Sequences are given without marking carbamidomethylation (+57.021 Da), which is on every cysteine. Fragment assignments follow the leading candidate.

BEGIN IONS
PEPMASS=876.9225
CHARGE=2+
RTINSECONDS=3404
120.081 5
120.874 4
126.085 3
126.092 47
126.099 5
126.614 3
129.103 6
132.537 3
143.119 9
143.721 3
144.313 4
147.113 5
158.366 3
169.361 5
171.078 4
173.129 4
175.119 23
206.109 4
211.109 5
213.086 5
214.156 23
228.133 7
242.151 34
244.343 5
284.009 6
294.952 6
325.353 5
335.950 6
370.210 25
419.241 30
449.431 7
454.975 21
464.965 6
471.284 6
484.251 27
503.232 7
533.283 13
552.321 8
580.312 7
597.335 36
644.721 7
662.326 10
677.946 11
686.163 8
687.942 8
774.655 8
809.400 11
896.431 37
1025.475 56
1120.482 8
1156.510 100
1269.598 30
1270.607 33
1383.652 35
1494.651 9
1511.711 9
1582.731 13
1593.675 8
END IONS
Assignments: y1+ = 175.119; y3+ = 419.241; y4+ = 533.283; y5+ = 662.326; y6+ = 809.400; y7+ = 896.431; y8+ = 1025.475; y9+ = 1156.510; y10+ = 1269.598; y11+ = 1383.652; y12+ = 1511.711; y13+ = 1582.731; b2+ = 242.151; b3+ = 370.210; b4+ = 484.251; b5+ = 597.335; y12-NH3+ = 1494.651; b5-NH3+ = 580.312; a1+ = 143.119; a2+ = 214.156; int(NI) = 228.133; imm. F = 120.081; y10+ isotope = 1270.607
Top hit: (ac)-KAQNIMESFENPFR
P(correct): 95%
Modifications: acetylation on the N-terminus
Monoisotopic mass: 1751.8301 Da
Share of listed intensity explained: 70%
Organism: Homo sapiens
Neutral mass: 1751.830 Da
Residues the ladder does not order: P12-F13

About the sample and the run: Source organism: Homo sapiens. Cleavage enzyme: trypsin. The experiment used HCD for fragmentation.